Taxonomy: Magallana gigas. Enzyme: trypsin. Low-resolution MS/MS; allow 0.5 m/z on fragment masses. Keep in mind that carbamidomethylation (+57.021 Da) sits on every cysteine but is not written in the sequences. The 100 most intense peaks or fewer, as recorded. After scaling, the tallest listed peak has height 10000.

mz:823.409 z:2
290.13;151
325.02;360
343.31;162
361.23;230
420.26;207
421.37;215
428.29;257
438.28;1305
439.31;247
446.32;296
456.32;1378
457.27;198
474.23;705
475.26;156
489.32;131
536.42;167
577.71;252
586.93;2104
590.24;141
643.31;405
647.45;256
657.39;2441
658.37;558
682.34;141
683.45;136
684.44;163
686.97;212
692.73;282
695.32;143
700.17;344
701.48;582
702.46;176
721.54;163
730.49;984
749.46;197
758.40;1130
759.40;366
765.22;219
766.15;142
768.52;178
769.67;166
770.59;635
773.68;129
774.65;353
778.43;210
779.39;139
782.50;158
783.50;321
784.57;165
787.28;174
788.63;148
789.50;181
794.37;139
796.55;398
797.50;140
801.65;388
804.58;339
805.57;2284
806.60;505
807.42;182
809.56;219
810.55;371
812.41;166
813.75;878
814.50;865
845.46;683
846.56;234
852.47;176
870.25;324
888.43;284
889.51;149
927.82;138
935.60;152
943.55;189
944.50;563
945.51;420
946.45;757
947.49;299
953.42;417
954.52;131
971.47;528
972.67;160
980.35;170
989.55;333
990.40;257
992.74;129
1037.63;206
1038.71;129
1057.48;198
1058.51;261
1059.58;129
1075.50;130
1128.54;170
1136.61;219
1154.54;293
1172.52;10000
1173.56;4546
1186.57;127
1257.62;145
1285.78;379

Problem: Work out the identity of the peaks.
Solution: 657.39: y6 | 758.40: y7 | 845.46: y8 | 946.45: y9 | 1172.52: y11 | 586.93: y11^2 | 686.97: y13^2 | 730.49: y14^2 | 474.23: b5 | 888.43: b9 | 989.55: b10 | 1154.54: y11-H2O | 456.32: b5-H2O | 783.50: b8-H2O | 971.47: b10-H2O | 446.32: a5 | 814.50: p-H2O^2 | 457.27: b5-H2O iso1 | 475.26: b5 iso1 | 658.37: y6 iso1 | 759.40: y7 iso1 | 784.57: b8-H2O iso1 | 846.56: y8 iso1 | 889.51: b9 iso1 | 947.49: y9 iso1 | 972.67: b10-H2O iso1 | 990.40: b10 iso1 | 1173.56: y11 iso1

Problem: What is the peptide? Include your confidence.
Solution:
* SVSSLPETSTPAQADR (confidence 99%)

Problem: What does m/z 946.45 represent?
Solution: The annotation at m/z 946.45 is y9, which stands for the last 9 residues (TSTPAQADR), charge 1+.

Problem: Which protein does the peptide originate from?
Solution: E3 ubiquitin-protein ligase HECTD1 (A0A8W8JDX3), residues 873 to 888.

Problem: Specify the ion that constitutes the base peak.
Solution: What appears at m/z 1172.52 is y11, namely the last 11 residues (PETSTPAQADR), charge 1+.

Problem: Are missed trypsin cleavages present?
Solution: No missed sites.